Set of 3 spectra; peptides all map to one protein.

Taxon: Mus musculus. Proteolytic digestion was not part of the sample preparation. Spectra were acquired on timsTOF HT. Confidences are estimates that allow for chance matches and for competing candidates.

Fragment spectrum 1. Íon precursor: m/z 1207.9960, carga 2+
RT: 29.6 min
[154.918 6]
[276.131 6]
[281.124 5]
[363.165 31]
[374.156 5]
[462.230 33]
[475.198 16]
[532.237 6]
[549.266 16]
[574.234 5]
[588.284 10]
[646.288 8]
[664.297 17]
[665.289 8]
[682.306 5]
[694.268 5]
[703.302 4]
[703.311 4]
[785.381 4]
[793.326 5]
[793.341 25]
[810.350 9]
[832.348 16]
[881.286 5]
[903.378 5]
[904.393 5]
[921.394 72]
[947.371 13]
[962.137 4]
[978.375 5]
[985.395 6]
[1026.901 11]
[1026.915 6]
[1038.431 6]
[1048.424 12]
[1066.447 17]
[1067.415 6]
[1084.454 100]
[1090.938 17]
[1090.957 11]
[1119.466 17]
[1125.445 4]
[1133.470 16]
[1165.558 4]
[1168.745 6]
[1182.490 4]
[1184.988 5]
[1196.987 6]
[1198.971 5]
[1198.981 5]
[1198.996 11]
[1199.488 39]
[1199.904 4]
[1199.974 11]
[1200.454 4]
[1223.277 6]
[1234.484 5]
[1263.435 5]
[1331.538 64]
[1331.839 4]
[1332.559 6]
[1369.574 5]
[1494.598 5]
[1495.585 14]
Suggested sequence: SFQVSDEQYPDATDEDLTSHM
ID confidence: 0.99
Lower-ranked matches: none found
Matched peaks: {"374.16": "y3", "475.20": "y4", "588.28": "y5", "703.31": "y6", "832.35": "y7", "947.37": "y8", "1048.42": "y9", "1119.47": "y10", "1234.48": "y11", "1331.54": "y12", "1494.60": "y13", "1026.92": "y18^2+", "1090.96": "y19^2+", "363.17": "b3", "462.23": "b4", "549.27": "b5", "664.30": "b6", "793.34": "b7", "921.39": "b8", "1084.45": "b9", "1133.47": "b20^2+", "532.24": "b5-17", "646.29": "b6-18", "903.38": "b8-18", "1066.45": "b9-18", "1067.42": "b9-17", "1199.00": "precursor-18^2+", "1199.49": "precursor-17^2+", "276.13": "internal FQ"}

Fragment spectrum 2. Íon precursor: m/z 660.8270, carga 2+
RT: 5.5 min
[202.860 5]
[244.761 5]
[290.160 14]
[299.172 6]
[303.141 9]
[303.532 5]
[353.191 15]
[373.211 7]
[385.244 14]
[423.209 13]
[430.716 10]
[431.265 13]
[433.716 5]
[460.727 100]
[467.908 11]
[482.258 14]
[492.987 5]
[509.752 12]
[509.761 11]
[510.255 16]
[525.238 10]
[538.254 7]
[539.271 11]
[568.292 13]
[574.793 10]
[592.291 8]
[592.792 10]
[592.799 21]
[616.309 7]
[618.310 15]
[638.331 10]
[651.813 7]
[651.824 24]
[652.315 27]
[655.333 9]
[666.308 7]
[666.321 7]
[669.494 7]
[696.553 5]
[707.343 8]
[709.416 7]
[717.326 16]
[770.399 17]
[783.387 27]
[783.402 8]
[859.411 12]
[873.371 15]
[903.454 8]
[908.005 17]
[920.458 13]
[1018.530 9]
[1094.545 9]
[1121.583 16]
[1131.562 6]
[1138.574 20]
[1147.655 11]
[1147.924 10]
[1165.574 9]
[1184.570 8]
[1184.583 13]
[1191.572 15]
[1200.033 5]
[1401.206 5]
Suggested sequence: ASLEHQSHKFH
ID confidence: 0.99
Lower-ranked matches: none found
Matched peaks: {"303.14": "y2", "568.29": "y4", "655.33": "y5", "783.39": "y6", "920.46": "y7", "460.73": "y7^2+", "538.25": "b5", "666.32": "b6", "509.76": "b9^2+", "1165.57": "b10", "616.31": "y10-18^2+", "873.37": "b8-17", "651.82": "precursor-18^2+", "652.32": "precursor-17^2+", "353.19": "internal SHK"}

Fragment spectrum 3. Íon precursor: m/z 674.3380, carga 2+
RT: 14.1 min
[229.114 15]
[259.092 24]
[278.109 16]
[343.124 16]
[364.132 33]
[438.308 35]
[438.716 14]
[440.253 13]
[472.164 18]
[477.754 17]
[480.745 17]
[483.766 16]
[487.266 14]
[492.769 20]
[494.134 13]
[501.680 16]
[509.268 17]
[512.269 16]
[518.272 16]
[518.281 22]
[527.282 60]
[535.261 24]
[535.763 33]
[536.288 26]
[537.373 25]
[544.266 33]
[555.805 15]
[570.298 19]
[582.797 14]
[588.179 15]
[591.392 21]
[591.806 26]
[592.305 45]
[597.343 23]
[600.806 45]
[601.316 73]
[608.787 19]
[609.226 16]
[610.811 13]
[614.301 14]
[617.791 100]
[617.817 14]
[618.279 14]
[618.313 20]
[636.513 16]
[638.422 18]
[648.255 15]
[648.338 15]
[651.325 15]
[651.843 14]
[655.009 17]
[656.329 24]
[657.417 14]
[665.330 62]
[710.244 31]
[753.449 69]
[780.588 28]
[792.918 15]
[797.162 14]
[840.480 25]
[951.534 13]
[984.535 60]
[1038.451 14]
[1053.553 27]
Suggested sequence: LPVKVTDSGSSEE
ID confidence: 0.99
Lower-ranked matches: none found
Matched peaks: {"364.13": "y3", "710.24": "y7", "1038.45": "y10", "617.79": "y12^2+", "438.31": "b4", "537.37": "b5", "638.42": "b6", "753.45": "b7", "840.48": "b8", "984.54": "b10", "492.77": "b10^2+", "536.29": "b11^2+", "600.81": "b12^2+", "259.09": "y2-18", "608.79": "y12-18^2+", "440.25": "b9-18^2+", "483.77": "b10-18^2+", "1053.55": "b11-18", "527.28": "b11-18^2+", "591.81": "b12-18^2+", "665.33": "precursor-18^2+"}

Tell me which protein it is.
Osteopontin (Spp1, P10923).

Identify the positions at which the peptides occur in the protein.
LPVKVTDSGSSEE (17-29), SFQVSDEQYPDATDEDLTSHM (158-178), ASLEHQSHKFH (249-259).

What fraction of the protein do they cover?
That is 45 of 294 residues, so 15%.